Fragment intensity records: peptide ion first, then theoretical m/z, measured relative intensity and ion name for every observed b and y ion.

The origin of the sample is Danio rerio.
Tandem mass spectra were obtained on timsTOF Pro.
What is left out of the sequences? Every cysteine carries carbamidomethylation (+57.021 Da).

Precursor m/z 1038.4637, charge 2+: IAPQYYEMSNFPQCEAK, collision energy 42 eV
pic 732.334 / 100 <y6> | pic 507.223 / 66 <y4> | pic 1080.478 / 64 <y9> | pic 736.366 / 23 <b6> | pic 573.303 / 14 <b5>
pic 865.409 / 11 <b7>

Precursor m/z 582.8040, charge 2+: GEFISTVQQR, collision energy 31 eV
pic 334.140 / 100 <b3> | pic 718.384 / 96 <y6> | pic 530.305 / 93 <y4> | pic 631.352 / 50 <y5> | pic 831.468 / 45 <y7>
pic 447.224 / 42 <b4> | pic 534.256 / 40 <b5> | pic 431.236 / 30 <y3> | pic 303.178 / 24 <y2> | pic 635.304 / 20 <b6>
pic 978.537 / 11 <y8>

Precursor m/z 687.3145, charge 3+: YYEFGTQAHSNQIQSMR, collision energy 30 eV
pic 867.405 / 100 <y15^2> | pic 327.134 / 77 <b2> | pic 456.177 / 57 <b3> | pic 729.349 / 51 <y13^2> | pic 802.884 / 45 <y14^2>
pic 700.839 / 42 <y12^2> | pic 634.334 / 34 <y5> | pic 521.250 / 31 <y4> | pic 393.191 / 29 <y3> | pic 603.245 / 27 <b4>
pic 889.373 / 27 <b7> | pic 1171.564 / 27 <y10> | pic 1100.527 / 25 <y9> | pic 762.393 / 23 <y6> | pic 650.315 / 22 <y11^2>
pic 549.238 / 21 <b9^2> | pic 550.767 / 20 <y9^2> | pic 660.266 / 19 <b5> | pic 586.285 / 18 <y10^2> | pic 948.937 / 18 <y16^2>
pic 963.468 / 17 <y8> | pic 306.159 / 14 <y2> | pic 876.436 / 11 <y7>

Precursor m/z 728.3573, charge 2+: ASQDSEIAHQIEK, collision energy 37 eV
pic 725.394 / 100 <y6> | pic 489.194 / 83 <b5> | pic 402.162 / 69 <b4> | pic 276.155 / 68 <y2> | pic 654.357 / 66 <y5>
pic 731.321 / 56 <b7> | pic 838.478 / 55 <y7> | pic 389.239 / 47 <y3> | pic 618.237 / 35 <b6> | pic 1067.475 / 32 <b10>
pic 517.298 / 29 <y4> | pic 1169.580 / 21 <y10> | pic 802.358 / 20 <b8> | pic 939.417 / 18 <b9> | pic 967.521 / 18 <y8>
pic 1054.553 / 18 <y9> | pic 287.135 / 8 <b3>

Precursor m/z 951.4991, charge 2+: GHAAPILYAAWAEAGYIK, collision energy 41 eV
pic 547.299 / 100 <b6> | pic 823.446 / 84 <b8> | pic 551.319 / 77 <y5> | pic 937.478 / 74 <y8> | pic 337.162 / 72 <b4>
pic 660.383 / 62 <b7> | pic 894.483 / 52 <b9> | pic 680.361 / 49 <y6> | pic 1079.552 / 49 <y10> | pic 965.520 / 47 <b10>
pic 751.398 / 37 <y7> | pic 266.125 / 28 <b3> | pic 434.215 / 23 <b5> | pic 1008.515 / 11 <y9>

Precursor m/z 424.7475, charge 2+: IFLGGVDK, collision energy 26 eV
pic 588.335 / 100 <y6> | pic 475.251 / 90 <y5> | pic 735.404 / 54 <y7> | pic 418.230 / 29 <y4> | pic 262.140 / 24 <y2>
pic 261.160 / 22 <b2> | pic 361.208 / 16 <y3> | pic 488.287 / 13 <b5> | pic 431.265 / 8 <b4>

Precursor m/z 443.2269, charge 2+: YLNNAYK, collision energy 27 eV
pic 722.383 / 100 <y6> | pic 505.241 / 75 <b4> | pic 609.299 / 72 <y5> | pic 495.256 / 41 <y4> | pic 310.176 / 36 <y2>
pic 381.213 / 36 <y3> | pic 576.278 / 29 <b5> | pic 391.198 / 11 <b3>

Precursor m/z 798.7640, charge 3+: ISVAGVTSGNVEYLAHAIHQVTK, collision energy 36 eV
pic 934.487 / 100 <y17^2> | pic 428.250 / 90 <b5> | pic 201.123 / 74 <b2> | pic 502.785 / 74 <y9^2> | pic 985.531 / 69 <b11>
pic 371.229 / 65 <b4> | pic 1141.100 / 62 <y22^2> | pic 527.319 / 59 <b6> | pic 1048.050 / 59 <y20^2> | pic 840.447 / 58 <y15^2>
pic 883.963 / 56 <y16^2> | pic 891.973 / 54 <b18^2> | pic 467.267 / 53 <y8^2> | pic 1012.532 / 53 <y19^2> | pic 811.936 / 47 <y14^2>
pic 640.859 / 45 <y11^2> | pic 799.912 / 42 <b16^2> | pic 347.229 / 41 <y3> | pic 300.192 / 40 <b3> | pic 1004.564 / 40 <y9>
pic 628.366 / 38 <b7> | pic 754.915 / 38 <y13^2> | pic 933.526 / 38 <y8> | pic 1117.648 / 37 <y10> | pic 725.430 / 36 <y6>
pic 796.468 / 36 <y7> | pic 715.398 / 35 <b8> | pic 612.346 / 32 <y5> | pic 475.287 / 28 <y4> | pic 1114.574 / 15 <b12>
pic 1097.584 / 14 <y21^2> | pic 984.021 / 12 <y18^2>

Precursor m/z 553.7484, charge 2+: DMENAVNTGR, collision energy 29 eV
pic 617.337 / 100 <y6> | pic 731.379 / 73 <y7> | pic 447.231 / 58 <y4> | pic 546.299 / 49 <y5> | pic 376.117 / 43 <b3>
pic 247.075 / 41 <b2> | pic 333.188 / 37 <y3> | pic 860.422 / 35 <y8> | pic 490.160 / 21 <b4> | pic 561.197 / 21 <b5>
pic 660.266 / 7 <b6>

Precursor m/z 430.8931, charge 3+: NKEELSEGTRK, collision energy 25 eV
pic 461.283 / 100 <y4> | pic 677.358 / 86 <y6> | pic 501.230 / 36 <b4> | pic 372.188 / 29 <b3> | pic 614.314 / 29 <b5>
pic 590.326 / 28 <y5> | pic 524.767 / 26 <y9^2> | pic 404.262 / 24 <y3> | pic 295.666 / 22 <y5^2> | pic 395.725 / 20 <y7^2>
pic 243.145 / 19 <b2> | pic 303.214 / 18 <y2> | pic 701.346 / 18 <b6> | pic 790.442 / 18 <y7> | pic 339.182 / 17 <y6^2>
pic 830.389 / 17 <b7> | pic 588.815 / 14 <y10^2> | pic 351.177 / 11 <b6^2> | pic 231.145 / 11 <y4^2> | pic 444.209 / 9 <b8^2>
pic 919.484 / 5 <y8>

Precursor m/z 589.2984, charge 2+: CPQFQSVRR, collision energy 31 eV
pic 386.149 / 100 <b3> | pic 533.218 / 47 <b4> | pic 258.091 / 38 <b2> | pic 331.220 / 31 <y2> | pic 1003.478 / 30 <b8>
pic 792.448 / 24 <y6> | pic 517.320 / 21 <y4> | pic 661.276 / 21 <b5> | pic 430.288 / 16 <y3> | pic 645.379 / 7 <y5>
pic 920.506 / 7 <y7> | pic 1017.559 / 7 <y8>

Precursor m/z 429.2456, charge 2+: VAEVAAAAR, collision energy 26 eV
pic 300.155 / 100 <b3> | pic 687.378 / 88 <y7> | pic 459.267 / 71 <y5> | pic 388.230 / 69 <y4> | pic 758.416 / 63 <y8>
pic 470.261 / 27 <b5> | pic 317.193 / 25 <y3> | pic 399.224 / 20 <b4> | pic 541.298 / 15 <b6> | pic 558.336 / 6 <y6>

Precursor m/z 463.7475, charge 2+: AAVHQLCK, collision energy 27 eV
pic 379.209 / 100 <b4> | pic 307.143 / 67 <y2> | pic 620.352 / 52 <b6> | pic 548.286 / 51 <y4> | pic 242.150 / 41 <b3>
pic 420.228 / 40 <y3> | pic 784.413 / 39 <y6> | pic 685.345 / 37 <y5> | pic 780.382 / 29 <b7> | pic 507.267 / 26 <b5>
pic 855.451 / 21 <y7>